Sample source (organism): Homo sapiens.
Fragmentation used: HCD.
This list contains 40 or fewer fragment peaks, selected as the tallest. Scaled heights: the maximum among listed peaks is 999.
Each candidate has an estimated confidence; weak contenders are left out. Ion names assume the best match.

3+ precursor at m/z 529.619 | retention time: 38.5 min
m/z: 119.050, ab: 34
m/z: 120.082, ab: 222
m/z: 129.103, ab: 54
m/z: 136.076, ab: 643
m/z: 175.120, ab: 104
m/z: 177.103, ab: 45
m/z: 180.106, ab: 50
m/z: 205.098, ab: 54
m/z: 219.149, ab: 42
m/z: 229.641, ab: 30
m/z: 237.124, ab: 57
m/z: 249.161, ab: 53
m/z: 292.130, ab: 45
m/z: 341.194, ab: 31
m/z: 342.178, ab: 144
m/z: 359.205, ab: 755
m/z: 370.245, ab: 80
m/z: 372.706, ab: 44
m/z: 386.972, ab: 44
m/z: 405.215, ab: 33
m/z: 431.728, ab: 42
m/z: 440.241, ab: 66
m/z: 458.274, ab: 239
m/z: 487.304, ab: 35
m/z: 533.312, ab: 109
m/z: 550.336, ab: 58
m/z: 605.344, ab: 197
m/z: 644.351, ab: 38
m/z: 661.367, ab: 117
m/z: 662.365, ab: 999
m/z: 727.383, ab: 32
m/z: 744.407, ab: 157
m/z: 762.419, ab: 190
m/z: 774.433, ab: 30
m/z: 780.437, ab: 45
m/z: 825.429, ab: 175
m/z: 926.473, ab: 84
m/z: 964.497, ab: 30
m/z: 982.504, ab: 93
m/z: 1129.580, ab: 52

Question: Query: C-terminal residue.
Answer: R, arginine.

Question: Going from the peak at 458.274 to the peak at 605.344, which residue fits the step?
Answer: The difference is 147.070, which corresponds to phenylalanine (F), residue mass 147.068.

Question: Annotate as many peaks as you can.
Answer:
- 662.37: y6+
- 359.21: y3+
- 136.08: immonium Y
- 458.27: y4+
- 120.08: immonium F
- 605.34: y5+
- 762.42: b6+
- 825.43: y7+
- 744.41: b6-H2O+
- 342.18: y3-NH3+
- 661.37: b5+
- 533.31: b4+
- 175.12: y1+
- 982.50: b8+
- 926.47: y8+
- 370.25: b3+
- 205.10: GF internal
- 1129.58: b9+
- 180.11: y3++
- 177.10: GF-CO internal
- 292.13: YQ internal
- 372.71: b6-H2O++
- 405.22: QIY internal
- 341.19: y3-H2O+
- 229.64: y4++
- 964.50: b8-H2O+

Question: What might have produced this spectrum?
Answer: KQIYQTYGFVPSR (very high, 99%)

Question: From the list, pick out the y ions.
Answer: y1, y3, y4, y5, y6, y7 and y8.

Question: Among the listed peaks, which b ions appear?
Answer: b3, b4, b5, b6, b8 and b9.